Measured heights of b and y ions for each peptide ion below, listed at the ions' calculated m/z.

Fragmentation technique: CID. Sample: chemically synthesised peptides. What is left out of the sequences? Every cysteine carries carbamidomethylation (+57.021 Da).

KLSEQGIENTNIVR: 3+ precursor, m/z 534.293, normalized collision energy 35
175.1190	20	y1+
242.1863	7	b2+
251.1608	2	y4++
274.1874	50	y2+
293.6634	4	b5++
301.6847	4	y5++
322.1741	9	b6++
329.2183	4	b3+
358.7061	17	y6++
378.7162	48	b7++
387.2714	35	y3+
423.2274	28	y7++
443.2375	72	b8++
458.2609	17	b4+
500.2589	30	b9++
501.3144	87	y4+
508.2802	17	y9++
550.7828	74	b10++
572.3094	7	y10++
586.3195	20	b5+
602.3621	28	y5+
607.8042	33	b11++
636.8307	4	y11++
643.3409	89	b6+
664.3463	48	b12++
680.3468	4	y12++
713.8804	41	b13++
716.4050	59	y6+
736.8888	7	y13++
756.4250	100	b7+
845.4476	39	y7+
885.4677	48	b8+
999.5106	15	b9+

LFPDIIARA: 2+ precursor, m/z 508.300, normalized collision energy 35
246.1561	2	y2+
261.1598	25	b2+
317.1932	2	y3+
378.2242	100	y7++
430.2773	10	y4+
451.7584	4	y8++
463.7766	30	b8++
473.2395	3	b4+
543.3613	1	y5+
586.3235	2	b5+
658.3882	1	y6+
699.4076	3	b6+
755.4410	56	y7+

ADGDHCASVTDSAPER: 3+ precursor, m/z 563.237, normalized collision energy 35
175.1190	3	y1+
187.0713	1	b2+
201.1108	3	y3++
244.0928	1	b3+
304.1616	2	y2+
328.6083	4	b6++
337.6588	2	y6++
364.1268	2	b7++
388.1827	23	y7++
401.2143	100	y3+
407.6429	4	b8++
437.7169	5	y8++
457.1771	24	b9++
472.2514	34	y4+
481.2329	3	y9++
496.1786	3	b5+
507.7009	41	b10++
516.7515	1	y10++
559.2834	14	y5+
596.7668	2	y11++
608.7304	30	b12++
644.2490	50	b13++
656.2093	10	b6+
674.3104	45	y6+
727.2464	8	b7+
751.3204	4	y14++
757.2966	15	b15++
775.3581	33	y7+
814.2784	9	b8+
874.4265	1	y8+
913.3469	30	b9+
1014.3945	4	b10+

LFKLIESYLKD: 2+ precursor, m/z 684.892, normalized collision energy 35
262.1397	15	y2+
313.1632	1	y5++
372.7364	4	b6++
375.2238	7	y3+
389.2547	9	b3+
416.2524	5	b7++
497.7840	1	b8++
502.3388	55	b4+
538.2871	12	y4+
554.3260	10	b9++
554.8160	100	y9++
615.4229	53	b5+
618.3735	30	b10++
625.3192	39	y5+
628.3503	24	y10++
744.4655	25	b6+
754.3618	38	y6+
831.4974	13	b7+
867.4458	81	y7+
980.5299	67	y8+
994.5608	17	b8+
1107.6449	66	b9+
1108.6249	64	y9+
1235.7399	2	b10+

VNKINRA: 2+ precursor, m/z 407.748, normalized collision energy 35
214.1186	20	b2+
246.1561	3	y2+
301.1927	55	y5++
342.2136	13	b3+
358.2141	71	y6++
360.1990	46	y3+
363.2245	40	b6++
455.2976	14	b4+
473.2831	100	y4+
569.3406	1	b5+
601.3780	60	y5+
715.4210	3	y6+
725.4417	1	b6+

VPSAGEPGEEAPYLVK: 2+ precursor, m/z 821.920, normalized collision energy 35
284.1605	2	b3+
355.1976	3	b4+
359.2653	1	y3+
412.2191	1	b5+
541.2617	25	b6+
551.7926	5	y10++
619.3813	11	y5+
680.3432	1	y13++
690.4185	8	y6+
723.8592	1	y14++
772.3856	18	y15++
948.5037	2	y8+
953.4211	5	b10+
1005.5251	4	y9+
1024.4581	10	b11+
1102.5779	100	y10+
1231.6205	5	y11+
1284.5742	4	b13+
1288.6420	12	y12+
1359.6791	4	y13+
1397.6583	3	b14+
1446.7111	7	y14+
1496.7268	3	b15+

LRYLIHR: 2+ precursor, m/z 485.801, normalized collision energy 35
175.1190	45	y1+
270.1924	12	b2+
312.1779	8	y2+
351.2083	5	y5++
398.7451	20	b6++
425.2619	12	y3+
429.2589	9	y6++
433.2558	3	b3+
538.3460	11	y4+
546.3398	5	b4+
659.4239	26	b5+
701.4093	58	y5+
796.4828	100	b6+

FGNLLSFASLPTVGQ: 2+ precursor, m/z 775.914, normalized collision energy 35
303.1663	3	y3+
319.1401	2	b3+
404.2140	2	y4+
432.2242	4	b4+
501.2667	100	y5+
545.3082	7	b5+
614.3508	18	y6+
632.3402	10	b6+
701.3828	29	y7+
850.4457	14	b8+
919.4883	11	y9+
937.4778	10	b9+
1006.5204	12	y10+
1050.5619	65	b10+
1119.6045	4	y11+
1248.6624	6	b12+
1347.7307	24	b13+
1403.7529	6	y14+
1404.7522	10	b14+

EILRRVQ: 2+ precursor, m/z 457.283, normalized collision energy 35
147.0764	2	y1+
243.1339	6	b2+
246.1448	3	y2+
279.6772	2	y4++
334.7137	28	b5++
336.2192	10	y5++
356.2180	2	b3+
384.2480	25	b6++
392.7612	100	y6++
402.2459	15	y3+
512.3191	5	b4+
558.3470	2	y4+
668.4202	3	b5+
671.4311	3	y5+
767.4886	3	b6+
784.5152	3	y6+

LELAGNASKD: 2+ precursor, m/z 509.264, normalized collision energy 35
243.1339	58	b2+
262.1397	6	y2+
349.1718	7	y3+
356.2180	22	b3+
388.2009	10	y8++
420.2089	9	y4+
427.2551	14	b4+
442.7455	68	b9++
452.7222	3	y9++
484.2766	4	b5+
534.2518	4	y5+
591.2733	33	y6+
598.3195	6	b6+
662.3104	37	y7+
669.3566	5	b7+
756.3887	13	b8+
775.3945	100	y8+
884.4836	10	b9+
904.4371	3	y9+

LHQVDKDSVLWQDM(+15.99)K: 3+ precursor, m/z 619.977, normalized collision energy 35
190.1080	1	b3++
251.1503	38	b2+
294.1482	25	y2+
361.2032	2	b6++
362.1602	6	y5++
379.2088	11	b3+
409.1751	8	y3+
418.7022	23	y6++
462.2327	6	b8++
468.2364	2	y7++
478.2773	9	b4+
511.7669	29	b9++
537.2337	24	y4+
568.3090	53	b10++
569.2659	9	y9++
593.3042	28	b5+
633.3134	6	y10++
661.3486	22	b11++
690.8268	5	y11++
721.3992	9	b6+
723.3130	69	y5+
725.3779	18	b12++
740.3610	25	y12++
782.8914	53	b13++
804.3903	100	y13++
836.3971	46	y6+
856.4091	12	b14++
872.9198	3	y14++
923.4581	3	b8+
935.4655	3	y7+
1022.5266	16	b9+
1135.6106	8	b10+
1137.5245	4	y9+

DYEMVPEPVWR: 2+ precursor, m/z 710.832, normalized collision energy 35
279.0975	1	b2+
361.1983	1	y2+
408.1401	5	b3+
539.1806	14	b4+
557.3195	3	y4+
638.2490	66	b5+
783.4148	100	y6+
864.3444	1	b7+
882.4832	10	y7+
1013.5237	4	y8+
1060.4656	1	b9+

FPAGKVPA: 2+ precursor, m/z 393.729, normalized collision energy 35
187.1077	11	y2+
245.1284	15	b2+
271.6685	2	y6++
286.1761	2	y3+
316.1656	5	b3+
320.1949	100	y7++
349.2052	9	b7++
373.1870	2	b4+
471.2926	8	y5+
501.2820	2	b5+
542.3297	37	y6+
600.3504	10	b6+
639.3824	7	y7+